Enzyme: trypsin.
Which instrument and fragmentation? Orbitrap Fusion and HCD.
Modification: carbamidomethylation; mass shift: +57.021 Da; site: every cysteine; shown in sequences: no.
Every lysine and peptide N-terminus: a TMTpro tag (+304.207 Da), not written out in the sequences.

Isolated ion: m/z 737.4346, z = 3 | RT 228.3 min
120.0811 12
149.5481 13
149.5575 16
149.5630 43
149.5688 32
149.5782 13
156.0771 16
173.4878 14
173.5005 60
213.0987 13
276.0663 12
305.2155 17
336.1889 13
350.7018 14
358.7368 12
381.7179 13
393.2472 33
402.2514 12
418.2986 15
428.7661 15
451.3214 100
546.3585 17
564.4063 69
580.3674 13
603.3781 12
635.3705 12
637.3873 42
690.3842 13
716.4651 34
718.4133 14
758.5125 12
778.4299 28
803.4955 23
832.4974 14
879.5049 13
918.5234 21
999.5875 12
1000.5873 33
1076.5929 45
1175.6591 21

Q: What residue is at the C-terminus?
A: The residue is lysine (K).

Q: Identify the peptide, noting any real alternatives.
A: LQGLSASDVTEQIIK
Conf.: 99%

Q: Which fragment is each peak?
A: 305.2155 -> intact tag, 418.2986 -> b1, 451.3214 -> y1, 546.3585 -> b2, 564.4063 -> y2, 603.3781 -> b3, 716.4651 -> b4, 803.4955 -> b5, 1076.5929 -> b8, 1175.6591 -> b9